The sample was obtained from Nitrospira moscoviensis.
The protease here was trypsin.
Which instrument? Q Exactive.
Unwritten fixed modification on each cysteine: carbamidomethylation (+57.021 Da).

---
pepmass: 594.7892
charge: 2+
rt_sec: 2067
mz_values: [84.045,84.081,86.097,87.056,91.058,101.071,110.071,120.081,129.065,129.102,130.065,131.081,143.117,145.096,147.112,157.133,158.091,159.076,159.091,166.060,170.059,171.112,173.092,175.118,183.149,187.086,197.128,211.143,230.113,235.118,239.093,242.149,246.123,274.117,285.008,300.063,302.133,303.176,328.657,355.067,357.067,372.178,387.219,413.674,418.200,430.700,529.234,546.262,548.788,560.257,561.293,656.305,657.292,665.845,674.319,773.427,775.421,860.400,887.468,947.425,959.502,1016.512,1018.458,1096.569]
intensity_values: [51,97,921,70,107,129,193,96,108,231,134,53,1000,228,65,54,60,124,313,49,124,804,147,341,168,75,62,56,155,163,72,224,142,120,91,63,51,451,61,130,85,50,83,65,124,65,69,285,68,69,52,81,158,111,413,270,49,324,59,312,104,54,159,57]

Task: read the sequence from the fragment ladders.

The precursor ion (m/z 594.7892, charge 2+) has a neutral mass of 1187.564 Da.

Beginning at water plus a proton (19.018), read the y ions from the C-terminus:
y1 175.118: +156.100 = R
y 303.176: +128.058 = perhaps Q, or A + G (order unknown)
y 418.200: +115.024 = D
y 546.262: +128.062 = Q
y 674.319: +128.057 = Q
y 860.400: +186.081 = W
y 947.425: +87.025 = S
y 1018.458: +71.033 = A
Beyond the last y ion, up to the whole peptide (MH+): 170.11 = perhaps A + V, or G + L/I (order unknown)

The b-ion series, read from the N-terminus, with a start of 1.007 (one proton):
b2 171.112: +170.105 = perhaps A + V, or G + L/I (order unknown)
b3 242.149: +71.037 = A

These singly charged ions give only part of the sequence: {170.105}ASWQQD{128.058}R.

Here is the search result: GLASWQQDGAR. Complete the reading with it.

170.105 Da is GL, whose residues add up to 170.106.
128.058 Da is GA, whose residues add up to 128.059.
The whole peptide comes to 1187.568 Da, against 1187.564 measured.

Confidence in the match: 99%
Fragment ions: 84.045 is Q-17 immonium | 86.097 is L/I immonium | 101.071 is Q immonium | 129.065 is internal-GA | 131.081 is internal-AS-28 | 143.117 is a2 | 158.091 is y1-17 | 159.076 is internal-AS | 159.091 is W immonium | 171.112 is b2 | 175.118 is y1 | 242.149 is b3 | 246.123 is internal-SW-28 | 274.117 is internal-SW | 303.176 is y3 | 328.657 is y6-18^2 | 418.200 is y4 | 430.700 is y7^2 | 529.234 is y5-17 | 546.262 is y5 | 656.305 is y6-18 | 657.292 is y6-17 | 674.319 is y6 | 860.400 is y7 | 947.425 is y8 | 1018.458 is y9